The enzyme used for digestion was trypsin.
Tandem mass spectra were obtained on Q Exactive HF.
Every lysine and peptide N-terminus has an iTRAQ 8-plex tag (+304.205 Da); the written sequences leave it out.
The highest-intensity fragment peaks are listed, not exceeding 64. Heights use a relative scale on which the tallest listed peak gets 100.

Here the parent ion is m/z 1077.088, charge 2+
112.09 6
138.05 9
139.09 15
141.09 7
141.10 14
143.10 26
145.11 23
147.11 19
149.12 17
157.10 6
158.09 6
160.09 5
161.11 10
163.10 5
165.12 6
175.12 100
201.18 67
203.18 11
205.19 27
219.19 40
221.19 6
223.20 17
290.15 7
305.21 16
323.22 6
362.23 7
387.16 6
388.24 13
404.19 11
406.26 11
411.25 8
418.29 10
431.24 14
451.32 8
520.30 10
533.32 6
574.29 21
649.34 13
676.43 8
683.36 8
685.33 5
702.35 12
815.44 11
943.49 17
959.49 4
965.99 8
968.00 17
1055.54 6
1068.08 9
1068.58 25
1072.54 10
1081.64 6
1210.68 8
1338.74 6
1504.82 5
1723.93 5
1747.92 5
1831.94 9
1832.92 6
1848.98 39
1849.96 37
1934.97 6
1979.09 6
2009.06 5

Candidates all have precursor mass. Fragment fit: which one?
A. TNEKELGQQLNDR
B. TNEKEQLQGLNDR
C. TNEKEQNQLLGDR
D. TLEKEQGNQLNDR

The peptide is TNEKEQLQGLNDR (B).

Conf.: 0.99
Peak identities: y1 (175.12) | y2 (290.15) | y3 (404.19) | y5 (574.29) | y6 (702.35) | y7 (815.44) | y8 (943.49) | y9 (1072.54) | y10 (1504.82) | y12 (1747.92) | b1 (406.26) | b2 (520.30) | b3 (649.34) | b4 (1081.64) | b5 (1210.68) | b6 (1338.74) | b12 (1979.09) | y1-NH3 (158.09) | y3-NH3 (387.16) | y6-NH3 (685.33) | p-H2O²⁺ (1068.08) | p-NH3²⁺ (1068.58) | immonium R-NH3 (112.09) | cleaved tag (305.21)